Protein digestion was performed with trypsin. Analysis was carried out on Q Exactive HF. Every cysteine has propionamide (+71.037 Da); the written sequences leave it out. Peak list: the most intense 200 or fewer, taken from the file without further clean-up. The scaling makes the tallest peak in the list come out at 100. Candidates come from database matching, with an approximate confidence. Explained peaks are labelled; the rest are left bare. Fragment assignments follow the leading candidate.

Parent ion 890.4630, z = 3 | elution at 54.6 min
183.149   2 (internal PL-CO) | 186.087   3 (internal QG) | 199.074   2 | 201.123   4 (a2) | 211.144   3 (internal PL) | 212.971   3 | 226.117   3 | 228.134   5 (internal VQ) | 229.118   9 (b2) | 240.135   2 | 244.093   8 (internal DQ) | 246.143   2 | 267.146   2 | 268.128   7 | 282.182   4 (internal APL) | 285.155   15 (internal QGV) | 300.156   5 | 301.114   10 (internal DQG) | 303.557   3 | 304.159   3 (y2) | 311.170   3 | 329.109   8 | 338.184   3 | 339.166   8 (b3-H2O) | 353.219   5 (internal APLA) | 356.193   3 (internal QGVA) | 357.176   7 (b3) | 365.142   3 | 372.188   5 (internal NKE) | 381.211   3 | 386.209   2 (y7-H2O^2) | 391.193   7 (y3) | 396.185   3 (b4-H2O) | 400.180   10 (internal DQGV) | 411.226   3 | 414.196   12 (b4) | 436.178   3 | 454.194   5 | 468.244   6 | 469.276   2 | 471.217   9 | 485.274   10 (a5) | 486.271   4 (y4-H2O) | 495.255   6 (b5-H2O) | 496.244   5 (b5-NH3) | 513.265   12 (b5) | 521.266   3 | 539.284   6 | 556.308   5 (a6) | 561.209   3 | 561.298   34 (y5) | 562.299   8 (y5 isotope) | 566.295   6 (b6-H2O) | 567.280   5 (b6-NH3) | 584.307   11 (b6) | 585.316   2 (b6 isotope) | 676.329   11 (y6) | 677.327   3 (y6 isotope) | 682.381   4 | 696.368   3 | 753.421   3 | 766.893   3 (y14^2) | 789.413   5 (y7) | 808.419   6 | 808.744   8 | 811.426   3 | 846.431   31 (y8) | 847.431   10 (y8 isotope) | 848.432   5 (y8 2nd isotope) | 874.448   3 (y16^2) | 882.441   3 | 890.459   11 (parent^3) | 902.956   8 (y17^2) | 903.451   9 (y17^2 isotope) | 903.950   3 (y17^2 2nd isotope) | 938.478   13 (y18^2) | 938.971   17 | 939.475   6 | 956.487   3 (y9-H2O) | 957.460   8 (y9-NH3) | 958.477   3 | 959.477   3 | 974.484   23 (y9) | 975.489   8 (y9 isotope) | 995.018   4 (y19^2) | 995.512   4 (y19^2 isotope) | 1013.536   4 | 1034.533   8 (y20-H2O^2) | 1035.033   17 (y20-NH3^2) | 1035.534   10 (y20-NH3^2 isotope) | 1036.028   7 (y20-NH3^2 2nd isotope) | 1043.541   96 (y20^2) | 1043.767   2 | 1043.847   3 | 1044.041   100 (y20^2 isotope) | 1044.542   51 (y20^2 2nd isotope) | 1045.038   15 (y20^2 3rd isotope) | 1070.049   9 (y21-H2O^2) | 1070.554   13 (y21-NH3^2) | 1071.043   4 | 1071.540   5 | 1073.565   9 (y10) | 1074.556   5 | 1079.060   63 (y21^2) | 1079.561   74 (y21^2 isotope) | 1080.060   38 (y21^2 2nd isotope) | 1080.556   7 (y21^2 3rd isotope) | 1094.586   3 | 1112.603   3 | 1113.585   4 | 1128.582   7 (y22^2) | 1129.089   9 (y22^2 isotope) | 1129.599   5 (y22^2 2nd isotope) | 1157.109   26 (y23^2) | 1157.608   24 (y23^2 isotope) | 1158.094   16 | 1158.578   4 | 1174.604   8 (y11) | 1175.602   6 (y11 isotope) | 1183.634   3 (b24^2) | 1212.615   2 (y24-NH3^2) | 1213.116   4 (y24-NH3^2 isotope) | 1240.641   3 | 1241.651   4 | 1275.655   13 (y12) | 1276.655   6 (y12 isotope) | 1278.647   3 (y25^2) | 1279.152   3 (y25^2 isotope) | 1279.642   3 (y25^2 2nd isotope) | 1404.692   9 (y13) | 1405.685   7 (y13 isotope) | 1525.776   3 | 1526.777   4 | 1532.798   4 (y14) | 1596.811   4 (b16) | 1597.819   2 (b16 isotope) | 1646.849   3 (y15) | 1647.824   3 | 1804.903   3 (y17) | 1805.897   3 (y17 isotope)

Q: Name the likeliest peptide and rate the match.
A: LDQGVAPLAGTNKETTVQGLDGLSER - 99%

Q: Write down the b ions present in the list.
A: b2, b3, b4, b5, b6, b16 and b24.